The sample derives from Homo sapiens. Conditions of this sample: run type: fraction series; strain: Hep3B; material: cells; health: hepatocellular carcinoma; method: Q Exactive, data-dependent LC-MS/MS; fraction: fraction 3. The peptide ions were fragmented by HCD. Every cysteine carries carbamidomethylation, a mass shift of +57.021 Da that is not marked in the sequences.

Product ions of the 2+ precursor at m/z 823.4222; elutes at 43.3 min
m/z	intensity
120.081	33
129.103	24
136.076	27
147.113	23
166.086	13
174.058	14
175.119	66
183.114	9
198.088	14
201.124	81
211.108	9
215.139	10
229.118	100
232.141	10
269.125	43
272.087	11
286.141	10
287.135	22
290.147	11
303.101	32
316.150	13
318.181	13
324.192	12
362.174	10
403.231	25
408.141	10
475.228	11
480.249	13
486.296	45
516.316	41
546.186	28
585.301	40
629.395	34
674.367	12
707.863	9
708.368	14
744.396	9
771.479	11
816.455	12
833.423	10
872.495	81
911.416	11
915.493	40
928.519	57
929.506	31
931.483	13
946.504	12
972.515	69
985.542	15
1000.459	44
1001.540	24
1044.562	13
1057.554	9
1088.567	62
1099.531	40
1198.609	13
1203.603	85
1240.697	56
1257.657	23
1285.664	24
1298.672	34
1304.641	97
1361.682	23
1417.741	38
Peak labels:
y1	175.12
y2	290.15
y3	403.23
y4	516.32
y5	629.40
y7	872.50
y8	1001.54
y9	1088.57
y10	1203.60
y11	1304.64
y12	1417.74
b2	229.12
b2-H2O	211.11
b3-H2O	324.19
a2	201.12
int LT	215.14
Potential peptides: {"EVLTDSEGWILIDR": 0.99}
Mods: none
Calculated mass: 1644.8359 Da
Taxon: Homo sapiens
Measured neutral mass: 1644.830 Da